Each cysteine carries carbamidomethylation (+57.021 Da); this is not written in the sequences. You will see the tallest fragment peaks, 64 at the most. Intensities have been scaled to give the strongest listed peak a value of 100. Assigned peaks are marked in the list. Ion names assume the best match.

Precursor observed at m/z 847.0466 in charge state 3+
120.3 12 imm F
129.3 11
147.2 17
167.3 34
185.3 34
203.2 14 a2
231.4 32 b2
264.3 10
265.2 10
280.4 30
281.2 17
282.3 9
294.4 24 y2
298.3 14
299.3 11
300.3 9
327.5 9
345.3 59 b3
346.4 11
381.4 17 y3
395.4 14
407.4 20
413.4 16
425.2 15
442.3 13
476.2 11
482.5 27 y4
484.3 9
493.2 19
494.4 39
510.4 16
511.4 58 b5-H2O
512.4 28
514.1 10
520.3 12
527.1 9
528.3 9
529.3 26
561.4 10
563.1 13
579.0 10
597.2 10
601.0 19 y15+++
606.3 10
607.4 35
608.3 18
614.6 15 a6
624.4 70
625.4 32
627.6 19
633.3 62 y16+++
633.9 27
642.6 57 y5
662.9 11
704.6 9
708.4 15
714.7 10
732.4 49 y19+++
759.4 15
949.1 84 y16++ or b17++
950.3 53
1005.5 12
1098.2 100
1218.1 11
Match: DDNPSLPPFERPEAEAMCTSFK at M+1
Match confidence: very likely
Other possibilities: none found
Modified residues: only the fixed ones
Calculated monoisotopic mass: 2537.1203 Da
Intensity explained: 35%
Protein match: Albumin (Alb, P07724)

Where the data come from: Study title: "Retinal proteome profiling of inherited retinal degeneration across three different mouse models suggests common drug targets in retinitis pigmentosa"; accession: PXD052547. The sample originates from Mus musculus. Experimental condition: material: retina; genotype: RhoP23H/WT heterozygous; health: retinitis pigmentosa model (autosomal dominant). Proteins were cut into peptides with trypsin. Spectra from Orbitrap Fusion Lumos, fragmentation method HCD. Fragment tolerance: 0.5 m/z.